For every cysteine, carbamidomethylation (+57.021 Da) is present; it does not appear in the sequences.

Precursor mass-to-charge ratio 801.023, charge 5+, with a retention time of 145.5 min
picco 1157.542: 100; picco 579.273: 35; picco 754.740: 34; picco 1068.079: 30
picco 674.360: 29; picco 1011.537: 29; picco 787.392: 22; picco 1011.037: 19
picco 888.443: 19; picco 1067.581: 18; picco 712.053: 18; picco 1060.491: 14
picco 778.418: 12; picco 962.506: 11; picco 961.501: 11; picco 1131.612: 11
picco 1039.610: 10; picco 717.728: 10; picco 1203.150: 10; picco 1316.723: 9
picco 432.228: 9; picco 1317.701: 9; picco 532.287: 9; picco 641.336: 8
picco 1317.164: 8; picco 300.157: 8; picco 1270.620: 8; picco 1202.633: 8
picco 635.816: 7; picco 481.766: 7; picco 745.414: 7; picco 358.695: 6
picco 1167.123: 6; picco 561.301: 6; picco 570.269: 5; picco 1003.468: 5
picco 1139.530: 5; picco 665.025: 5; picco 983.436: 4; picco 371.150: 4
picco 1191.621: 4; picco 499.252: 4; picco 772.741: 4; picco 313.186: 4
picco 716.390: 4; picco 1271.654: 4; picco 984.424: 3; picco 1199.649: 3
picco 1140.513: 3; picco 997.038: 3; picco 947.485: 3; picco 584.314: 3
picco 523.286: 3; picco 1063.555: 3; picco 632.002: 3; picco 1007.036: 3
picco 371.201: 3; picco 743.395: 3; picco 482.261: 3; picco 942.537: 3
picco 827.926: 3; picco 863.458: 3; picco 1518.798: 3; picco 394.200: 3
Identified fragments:
| m/z | ion |
|---|---|
| 561.30 | y5+ |
| 787.39 | y7+ +PE |
| 394.20 | y7++ |
| 888.44 | y8+ +T |
| 1003.47 | y9+ +D |
| 1060.49 | y10+ +G |
| 1157.54 | y11+ +P |
| 579.27 | y11++ |
| 1270.62 | y12+ +L |
| 635.82 | y12++ |
| 716.39 | b7+ |
| 358.70 | b7++ |
| 863.46 | b8+ +F |
| 432.23 | b8++ |
| 962.51 | b9+ +V |
| 481.77 | b9++ |
| 1063.56 | b10+ +T |
| 532.29 | b10++ |
| 827.93 | b15++ |
| 961.50 | b18++ +GPI |
| 641.34 | b18+++ |
| 1011.04 | b19++ +V |
| 674.36 | b19+++ |
| 1067.58 | b20++ +L |
| 712.05 | b20+++ |
| 1131.61 | b21++ +Q |
| 754.74 | b21+++ |
| 1167.12 | b22++ +A |
| 778.42 | b22+++ |
| 1202.63 | b23++ +A |
| 1139.53 | y11-H2O+ |
| 1140.51 | y11-NH3+ |
| 570.27 | y11-H2O++ |
| 523.29 | b10-H2O++ |
| 1271.65 | b12-H2O+ |
| 300.16 | int. ALD |
| 313.19 | int. LQA |
| 1011.54 | b19++ M+1 |
| 1068.08 | b20++ M+1 |
Candidate: LHGATVHFVTPELDHGPIVLQAALDVLPGDTPESLADR (secure, 99%)
Modifications: none | Monoisotopic mass: 4000.0694 Da | Explained intensity: 81% | Backbone bonds with an ion: 18 of 37 | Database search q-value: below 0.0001 | From protein: Phosphoribosylglycinamide formyltransferase (purN, Q1LJC5) | Location: 132-169 | Residues whose order the peaks leave open: L1-H7, P11-H15, G16-I18, L24-V26, P32-E33, S34-R38

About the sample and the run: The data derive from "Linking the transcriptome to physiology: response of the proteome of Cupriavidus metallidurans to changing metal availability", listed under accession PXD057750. Organism(s): Cupriavidus metallidurans CH34. Sample conditions: medium: Tris-buffered mineral salt medium with sodium gluconate. The digest was prepared with trypsin. The fragmentation method was HCD, and the measurements were made on Orbitrap Exploris 480.